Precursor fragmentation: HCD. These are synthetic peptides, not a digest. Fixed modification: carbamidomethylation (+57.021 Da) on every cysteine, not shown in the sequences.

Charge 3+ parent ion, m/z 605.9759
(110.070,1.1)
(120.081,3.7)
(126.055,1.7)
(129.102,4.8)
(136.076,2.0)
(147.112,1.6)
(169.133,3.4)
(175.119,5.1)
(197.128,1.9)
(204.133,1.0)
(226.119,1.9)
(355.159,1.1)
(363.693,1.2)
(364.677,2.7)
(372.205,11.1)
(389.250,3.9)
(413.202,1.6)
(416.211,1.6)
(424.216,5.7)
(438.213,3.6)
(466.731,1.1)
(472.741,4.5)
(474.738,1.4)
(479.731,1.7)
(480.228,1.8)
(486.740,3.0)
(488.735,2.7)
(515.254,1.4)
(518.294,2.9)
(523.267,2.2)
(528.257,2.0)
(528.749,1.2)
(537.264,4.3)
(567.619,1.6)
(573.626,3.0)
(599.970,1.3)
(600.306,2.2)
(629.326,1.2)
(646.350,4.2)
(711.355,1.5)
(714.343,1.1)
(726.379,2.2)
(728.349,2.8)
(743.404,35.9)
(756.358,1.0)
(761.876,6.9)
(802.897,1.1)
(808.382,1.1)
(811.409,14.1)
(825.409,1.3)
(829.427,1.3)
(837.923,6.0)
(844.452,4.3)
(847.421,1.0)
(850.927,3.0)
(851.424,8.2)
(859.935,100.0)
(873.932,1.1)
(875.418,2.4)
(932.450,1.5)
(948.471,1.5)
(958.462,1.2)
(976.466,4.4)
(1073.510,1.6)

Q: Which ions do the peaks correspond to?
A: y1 175.119, y3 389.250, y4 518.294, y5 646.350, y6 743.404, y6(2+) 372.205, y7 844.452, y12(2+) 761.876, y13(2+) 811.409, y14(2+) 859.935, y14(3+) 573.626, b6 711.355, b7 825.409, b7(2+) 413.202, b8(2+) 486.740, b9 1073.510, b9(2+) 537.264, b12(2+) 714.343, y5-NH3 629.326, y6-NH3 726.379, y6-NH3(2+) 363.693, y13-NH3(2+) 802.897, y14-H2O(2+) 850.927, y14-NH3(2+) 851.424, b7-NH3 808.382, b9-H2O(2+) 528.257, b9-NH3(2+) 528.749, b13-NH3(2+) 756.358, parent-H2O(3+) 599.970, parent-NH3(3+) 600.306, internal PV-CO 169.133, internal PV 197.128, internal PQ 226.119, internal PQE 355.159, internal PVTRCN 728.349, Imm-F 120.081

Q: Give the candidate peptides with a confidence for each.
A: PPVTRCNFTPQETLR 99%